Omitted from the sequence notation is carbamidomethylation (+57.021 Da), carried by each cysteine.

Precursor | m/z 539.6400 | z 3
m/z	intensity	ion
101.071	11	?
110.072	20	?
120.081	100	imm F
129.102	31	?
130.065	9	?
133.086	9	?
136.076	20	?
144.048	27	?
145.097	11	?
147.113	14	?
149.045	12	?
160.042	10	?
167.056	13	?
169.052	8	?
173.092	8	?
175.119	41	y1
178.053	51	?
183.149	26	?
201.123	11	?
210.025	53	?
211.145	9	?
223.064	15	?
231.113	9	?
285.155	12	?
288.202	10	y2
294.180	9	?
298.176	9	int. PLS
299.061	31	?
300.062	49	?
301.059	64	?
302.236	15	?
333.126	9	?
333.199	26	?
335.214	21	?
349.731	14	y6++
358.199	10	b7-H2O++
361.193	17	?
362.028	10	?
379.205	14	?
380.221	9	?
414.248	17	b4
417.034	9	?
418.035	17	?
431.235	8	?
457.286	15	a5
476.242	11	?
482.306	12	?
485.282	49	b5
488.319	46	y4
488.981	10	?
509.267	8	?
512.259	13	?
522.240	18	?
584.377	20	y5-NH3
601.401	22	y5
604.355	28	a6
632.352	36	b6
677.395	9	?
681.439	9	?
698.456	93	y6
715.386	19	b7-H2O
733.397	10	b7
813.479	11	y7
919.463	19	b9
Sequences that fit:
- RSVAAFTADPLSLLR, 0.99
Formula: C72H121N21O21; Precursor error: -4.0 ppm; Share of listed intensity explained: 42%; Backbone bonds with an ion: 10 of 14; Organism: Homo sapiens

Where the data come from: Sample source (organism): Homo sapiens. Experimental condition: material: peripheral blood mononuclear cells; treatment: inflammatory stimulation; extract: cytoplasmic protein fraction; method: Q Exactive, shotgun LC-MS/MS. The digestion used trypsin. For these spectra the fragmentation method was HCD.